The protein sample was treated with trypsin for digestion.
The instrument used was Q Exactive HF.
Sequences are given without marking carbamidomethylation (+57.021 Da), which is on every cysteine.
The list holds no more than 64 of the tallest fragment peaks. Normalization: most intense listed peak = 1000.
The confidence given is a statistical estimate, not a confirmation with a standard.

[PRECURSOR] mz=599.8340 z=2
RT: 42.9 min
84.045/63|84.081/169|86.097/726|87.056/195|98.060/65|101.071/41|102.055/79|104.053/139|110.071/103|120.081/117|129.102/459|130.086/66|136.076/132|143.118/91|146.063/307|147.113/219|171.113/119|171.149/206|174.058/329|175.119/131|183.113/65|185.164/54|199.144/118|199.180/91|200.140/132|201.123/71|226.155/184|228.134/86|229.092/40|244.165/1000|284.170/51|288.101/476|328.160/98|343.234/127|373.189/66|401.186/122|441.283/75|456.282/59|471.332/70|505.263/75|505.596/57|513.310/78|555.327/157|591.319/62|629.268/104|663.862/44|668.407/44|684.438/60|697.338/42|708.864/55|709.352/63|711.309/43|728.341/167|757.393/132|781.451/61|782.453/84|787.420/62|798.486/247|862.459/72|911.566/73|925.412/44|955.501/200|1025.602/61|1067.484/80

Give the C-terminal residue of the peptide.
Lysine (K)

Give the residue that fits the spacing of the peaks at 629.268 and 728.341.
The peaks are 99.073 apart, matching valine (V) with residue mass 99.068.

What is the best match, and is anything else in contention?
(ac)-MNLNNVKVPK
Conf.: very high, 99%
Also possible: none close

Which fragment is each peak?
84.081 = imm K-NH3 | 86.097 = imm L/I | 87.056 = imm N | 104.053 = imm M | 129.102 = y1-H2O | 130.086 = y1-NH3 | 146.063 = a1 | 147.113 = y1 | 174.058 = b1 | 200.140 = NL-CO internal | 226.155 = y2-H2O | 228.134 = NL internal | 229.092 = NN internal | 244.165 = y2 | 288.101 = b2 | 328.160 = NNV internal | 343.234 = y3 | 373.189 = a3 | 401.186 = b3 | 441.283 = NVKV internal | 456.282 = y8++ | 471.332 = y4 | 513.310 = y9++ | 591.319 = p-NH3++ | 629.268 = b5 | 684.438 = y6 | 711.309 = b6-NH3 | 728.341 = b6 | 781.451 = y7-NH3 | 798.486 = y7 | 911.566 = y8 | 955.501 = b8 | 1025.602 = y9

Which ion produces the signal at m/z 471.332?
At m/z 471.332 the ion is y4, which denotes the last 4 residues (KVPK), charge 1+.

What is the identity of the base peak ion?
m/z 244.165 = y2; the last 2 residues (PK), charge 1+.